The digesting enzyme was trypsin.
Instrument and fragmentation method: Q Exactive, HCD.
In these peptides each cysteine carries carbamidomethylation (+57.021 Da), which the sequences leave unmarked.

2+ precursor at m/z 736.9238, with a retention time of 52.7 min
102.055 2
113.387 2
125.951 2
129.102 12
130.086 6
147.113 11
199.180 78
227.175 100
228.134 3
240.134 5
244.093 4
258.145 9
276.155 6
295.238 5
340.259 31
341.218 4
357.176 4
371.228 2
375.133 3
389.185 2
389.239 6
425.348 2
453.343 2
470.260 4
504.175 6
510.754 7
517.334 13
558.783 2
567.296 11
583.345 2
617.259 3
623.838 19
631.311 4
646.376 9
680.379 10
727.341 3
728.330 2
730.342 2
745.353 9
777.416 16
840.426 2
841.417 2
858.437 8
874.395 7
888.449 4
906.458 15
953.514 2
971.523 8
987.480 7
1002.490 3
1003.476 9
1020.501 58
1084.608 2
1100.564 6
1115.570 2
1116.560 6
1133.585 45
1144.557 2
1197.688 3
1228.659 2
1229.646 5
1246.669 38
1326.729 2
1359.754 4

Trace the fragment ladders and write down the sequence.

The precursor, m/z 736.9238 with charge state 2+, has neutral mass 1471.833 Da.

y fragments, read from the C-terminus, starting with one water and one proton (19.018):
y1 147.113: +128.095 = K
y2 276.155: +129.042 = E
y3 389.239: +113.084 = L/I
y4 517.334: +128.095 = K
y5 646.376: +129.042 = E
y6 777.416: +131.040 = M
y7 906.458: +129.042 = E
y8 1020.501: +114.043 = N
y9 1133.585: +113.084 = L/I
y10 1246.669: +113.084 = L/I
y11 1359.754: +113.085 = L/I
The last y ion falls 113.09 short of MH+, which corresponds to L/I

Take a proton (1.007) as the start and read the b series from the N-terminus:
b2 227.175: +226.168 = tentatively L/I + L/I
b3 340.259: +113.084 = L/I
b4 453.343: +113.084 = L/I
b? 1084.608: +631.265 = residues left unassigned
b? 1197.688: +113.080 = L/I
b? 1326.729: +129.041 = E
Last b ion to MH+ minus water: 128.10 = K

For the matched peptide, ILLLNEMEKLEK, the calculated mass is 1471.832 Da. Telling L from I takes more than these masses.

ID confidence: 0.99
Peak labels:
m/z 227.175: b2
m/z 199.180: a2
m/z 1020.501: y8
m/z 1133.585: y9
m/z 1246.669: y10
m/z 340.259: b3
m/z 623.838: y10(2+)
m/z 777.416: y6
m/z 906.458: y7
m/z 517.334: y4
m/z 129.102: y1-18
m/z 567.296: y9(2+)
m/z 147.113: y1
m/z 680.379: y11(2+)
m/z 258.145: y2-18
m/z 1003.476: y8-17
m/z 646.376: y5
m/z 510.754: y8(2+)
m/z 389.239: y3
m/z 130.086: y1-17
m/z 276.155: y2
m/z 1116.560: y9-17
m/z 504.175: int(NEME)
m/z 1229.646: y10-17
m/z 244.093: int(NE)
m/z 888.449: y7-18
m/z 357.176: int(LNE)
m/z 1359.754: y11
m/z 341.218: int(LLN)
m/z 470.260: int(LLNE)
m/z 375.133: int(NEM)
m/z 228.134: int(LN)
m/z 1197.688: b10
m/z 1002.490: y8-18
m/z 1228.659: y10-18
m/z 371.228: y3-18
m/z 1084.608: b9
m/z 1115.570: y9-18
m/z 425.348: a4
m/z 558.783: y9-17(2+)
m/z 389.185: int(MEK)
m/z 453.343: b4
m/z 102.055: E immonium
m/z 1326.729: b11